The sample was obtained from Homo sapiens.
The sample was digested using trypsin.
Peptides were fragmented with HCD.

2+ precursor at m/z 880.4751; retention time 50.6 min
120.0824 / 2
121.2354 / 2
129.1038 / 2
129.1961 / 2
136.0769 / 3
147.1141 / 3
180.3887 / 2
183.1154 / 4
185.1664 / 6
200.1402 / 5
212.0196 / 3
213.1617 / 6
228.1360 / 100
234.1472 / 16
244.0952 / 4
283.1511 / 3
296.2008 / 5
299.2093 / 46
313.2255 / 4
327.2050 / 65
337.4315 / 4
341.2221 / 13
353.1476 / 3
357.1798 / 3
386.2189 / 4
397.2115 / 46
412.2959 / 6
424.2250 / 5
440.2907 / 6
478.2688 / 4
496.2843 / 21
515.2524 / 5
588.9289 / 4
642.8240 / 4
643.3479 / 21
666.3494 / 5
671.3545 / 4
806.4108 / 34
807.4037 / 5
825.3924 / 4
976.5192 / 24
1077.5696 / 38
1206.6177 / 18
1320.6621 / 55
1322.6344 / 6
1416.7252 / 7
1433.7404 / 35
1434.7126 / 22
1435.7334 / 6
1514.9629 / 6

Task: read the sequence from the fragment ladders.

Taking the precursor at m/z 880.4751 with its charge of 2+, we get a neutral mass of 1758.936 Da.

Beginning at water plus a proton (19.018), read the y ions from the C-terminus:
y1 147.1141: +128.0963 = K
y2 234.1472: +87.0331 = S
y3 397.2115: +163.0643 = Y
y4 496.2843: +99.0728 = V
y5 643.3479: +147.0636 = F
y6 806.4108: +163.0629 = Y
y8 976.5192: +170.1084 = possibly A + V, or G + L/I (order not shown)
y9 1077.5696: +101.0504 = T
y10 1206.6177: +129.0481 = E
y11 1320.6621: +114.0444 = N
y12 1433.7404: +113.0783 = L/I
Last y ion to MH+: 326.20 = an unresolved gap

The b series goes from the N-terminus, and its starting value is a proton (1.007):
b ion 228.1360: +227.1287 = possibly A + R, or L/I + N, or Q + V (order not shown)
b ion 327.2050: +99.0690 = V
b ion 440.2907: +113.0857 = L/I

Putting the steps together: [227.1287 Da]VLNET[170.1084 Da]YFVYSK. This is not a full sequence. L is written for L/I.

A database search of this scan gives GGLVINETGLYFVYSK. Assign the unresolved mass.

GGL accounts for the 227.1287 gap (calc. 227.127).
GL accounts for the 170.1084 gap (calc. 170.106).
Calculated mass 1758.919 Da; observed 1758.936 Da.

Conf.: 0.99
What each peak is: [(228.14, "b3+"), (327.21, "b4+"), (1320.66, "y11+"), (299.21, "a4+"), (397.21, "y3+"), (1077.57, "y9+"), (1433.74, "y12+"), (806.41, "y6+"), (976.52, "y8+"), (643.35, "y5+"), (496.28, "y4+"), (1206.62, "y10+"), (234.15, "y2+"), (1416.73, "y12-NH3+"), (412.30, "a5+"), (185.17, "int(LV-CO)"), (440.29, "b5+"), (213.16, "int(LV)"), (424.23, "int(LYF)"), (666.35, "b7-NH3+"), (200.14, "a3+"), (244.10, "int(NE)"), (478.27, "y4-H2O+"), (357.18, "int(INE)"), (136.08, "Imm-Y"), (147.11, "y1+"), (129.10, "y1-H2O+"), (120.08, "Imm-F")]